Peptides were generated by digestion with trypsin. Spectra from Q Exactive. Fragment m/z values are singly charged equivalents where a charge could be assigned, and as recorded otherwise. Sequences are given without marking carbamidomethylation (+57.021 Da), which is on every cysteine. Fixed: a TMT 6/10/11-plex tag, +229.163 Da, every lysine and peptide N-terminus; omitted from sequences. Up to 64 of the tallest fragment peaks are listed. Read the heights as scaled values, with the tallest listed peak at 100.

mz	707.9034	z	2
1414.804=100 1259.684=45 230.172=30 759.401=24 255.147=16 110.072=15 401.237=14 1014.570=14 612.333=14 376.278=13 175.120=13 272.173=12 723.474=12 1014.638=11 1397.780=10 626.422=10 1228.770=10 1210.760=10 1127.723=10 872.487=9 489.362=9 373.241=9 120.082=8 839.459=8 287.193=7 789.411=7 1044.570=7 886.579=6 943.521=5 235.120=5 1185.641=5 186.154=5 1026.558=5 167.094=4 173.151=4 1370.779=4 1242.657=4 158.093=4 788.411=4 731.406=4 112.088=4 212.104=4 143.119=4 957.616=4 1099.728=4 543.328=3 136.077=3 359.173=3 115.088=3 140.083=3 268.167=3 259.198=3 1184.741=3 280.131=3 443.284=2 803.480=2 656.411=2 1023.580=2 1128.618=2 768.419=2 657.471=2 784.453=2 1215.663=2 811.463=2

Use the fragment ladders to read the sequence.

The precursor m/z of 707.9034 at charge 2+ translates to a neutral mass of 1413.792 Da.

For the y series, read from the C-terminus and start from water plus a proton (19.018):
y1 175.120: +156.102 = R
y2 272.173: +97.053 = P
y? 543.328: +271.155 = a gap (residues unknown)
y? 656.411: +113.083 = L/I
y? 803.480: +147.069 = F
y? 1014.570: +211.090 = a gap consistent with N + P
y? 1128.618: +114.048 = N
From the end of the y ladder to the whole peptide (MH+): 286.18 = G with the terminal +229.16

b-ion series, N-terminus onward, starting at 1.007 (a proton):
b1 287.193: +286.186 = G with the terminal +229.16
b2 401.237: +114.044 = N
b4 612.333: +211.096 = a gap consistent with N + P
b5 759.401: +147.068 = F
b6 872.487: +113.086 = L/I
b7 943.521: +71.034 = A
b8 1044.570: +101.049 = T
From the final b ion to the whole peptide (MH+ minus water): 352.22 = a gap (residues unknown)

Across the two ladders, b 1044.570 to the complement of y 272.173: 99.06 = V

Combined: GN<211.096>FLATVPR. These steps give only the mass of each gap. Each L may be isoleucine.

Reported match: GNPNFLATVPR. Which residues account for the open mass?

211.096: PN, 211.096 by calculation
The peptide's calculated mass is 1413.793 Da.

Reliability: 0.99
Fragment ions: 1414.804 (precursor) | 230.172 (whole tag) | 759.401 (b5) | 255.147 (y2-NH3) | 401.237 (b2) | 1014.570 (y9) | 612.333 (b4) | 175.120 (y1) | 272.173 (y2) | 872.487 (b6) | 373.241 (a2) | 120.082 (imm F) | 287.193 (b1) | 1044.570 (b8) | 943.521 (b7) | 1026.558 (b8-H2O) | 158.093 (y1-NH3) | 731.406 (a5) | 112.088 (imm R-NH3) | 543.328 (y5) | 359.173 (int. PNF) | 259.198 (a1) | 803.480 (y7) | 656.411 (y6) | 1128.618 (y10)